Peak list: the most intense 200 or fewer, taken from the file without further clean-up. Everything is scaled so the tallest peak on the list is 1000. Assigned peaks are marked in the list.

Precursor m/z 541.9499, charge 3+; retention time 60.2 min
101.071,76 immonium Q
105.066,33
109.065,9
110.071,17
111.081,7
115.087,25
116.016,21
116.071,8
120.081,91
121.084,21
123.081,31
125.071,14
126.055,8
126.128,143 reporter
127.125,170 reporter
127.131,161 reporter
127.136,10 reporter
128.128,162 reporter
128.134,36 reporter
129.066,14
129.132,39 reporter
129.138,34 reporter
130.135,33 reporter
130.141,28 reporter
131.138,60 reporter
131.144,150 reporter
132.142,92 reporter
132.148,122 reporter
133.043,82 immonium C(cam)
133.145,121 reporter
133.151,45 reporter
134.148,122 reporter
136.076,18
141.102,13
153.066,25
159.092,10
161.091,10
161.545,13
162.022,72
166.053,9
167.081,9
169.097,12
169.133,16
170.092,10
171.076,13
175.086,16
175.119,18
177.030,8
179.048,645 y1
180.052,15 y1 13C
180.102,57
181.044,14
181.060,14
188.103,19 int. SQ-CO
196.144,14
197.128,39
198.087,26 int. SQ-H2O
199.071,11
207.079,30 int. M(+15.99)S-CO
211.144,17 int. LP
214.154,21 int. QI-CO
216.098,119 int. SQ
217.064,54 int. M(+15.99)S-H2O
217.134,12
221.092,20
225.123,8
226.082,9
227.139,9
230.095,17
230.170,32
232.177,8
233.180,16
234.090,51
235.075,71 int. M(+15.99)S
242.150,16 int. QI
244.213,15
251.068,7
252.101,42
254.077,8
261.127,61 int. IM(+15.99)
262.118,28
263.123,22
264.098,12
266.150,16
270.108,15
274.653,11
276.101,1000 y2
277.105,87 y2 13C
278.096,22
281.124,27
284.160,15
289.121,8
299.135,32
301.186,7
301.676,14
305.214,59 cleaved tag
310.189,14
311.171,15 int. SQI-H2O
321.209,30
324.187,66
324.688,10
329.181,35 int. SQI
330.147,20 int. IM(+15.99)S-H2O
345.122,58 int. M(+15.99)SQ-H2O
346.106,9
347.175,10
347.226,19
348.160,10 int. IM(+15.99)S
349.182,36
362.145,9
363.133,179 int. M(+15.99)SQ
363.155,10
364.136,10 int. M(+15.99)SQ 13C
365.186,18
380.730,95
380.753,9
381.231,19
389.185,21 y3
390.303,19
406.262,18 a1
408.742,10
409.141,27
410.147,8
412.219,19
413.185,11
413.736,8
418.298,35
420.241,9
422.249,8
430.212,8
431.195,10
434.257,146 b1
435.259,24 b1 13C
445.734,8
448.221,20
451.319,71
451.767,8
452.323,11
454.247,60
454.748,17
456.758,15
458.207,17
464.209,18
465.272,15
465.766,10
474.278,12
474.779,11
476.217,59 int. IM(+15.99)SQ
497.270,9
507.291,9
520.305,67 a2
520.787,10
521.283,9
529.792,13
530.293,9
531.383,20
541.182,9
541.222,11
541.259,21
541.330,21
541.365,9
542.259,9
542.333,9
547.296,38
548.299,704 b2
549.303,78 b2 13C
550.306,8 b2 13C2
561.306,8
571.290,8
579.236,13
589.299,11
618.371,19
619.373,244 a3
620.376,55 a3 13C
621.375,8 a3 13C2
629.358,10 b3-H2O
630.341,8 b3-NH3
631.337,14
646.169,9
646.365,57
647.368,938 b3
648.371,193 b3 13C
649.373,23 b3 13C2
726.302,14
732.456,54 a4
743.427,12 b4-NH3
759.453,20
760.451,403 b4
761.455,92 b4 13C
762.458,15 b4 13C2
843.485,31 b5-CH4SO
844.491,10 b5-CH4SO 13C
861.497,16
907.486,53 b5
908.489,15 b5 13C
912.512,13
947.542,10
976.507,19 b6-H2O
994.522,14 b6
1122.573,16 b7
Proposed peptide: (+304.21)-ENVIM(+15.99)SQILPC(+57.02) [high]
Molecular formula: C63[13C]7H119N15[15N]2O22S2
Theoretical neutral mass: 1622.8333 Da
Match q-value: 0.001
Protein match: Serine/threonine-protein phosphatase 2A 65 kDa regulatory subunit A alpha isoform (PPP2R1A, P30153)
Protein positions: 319-329
Measured neutral mass: 1622.828 Da

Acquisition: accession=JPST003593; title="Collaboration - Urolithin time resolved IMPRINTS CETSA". The material is from Homo sapiens. Recorded for this sample: strain: HEK293; material: cells; fraction: 8. enzyme=trypsin. MS2 spectra: HCD, acquired on Q Exactive.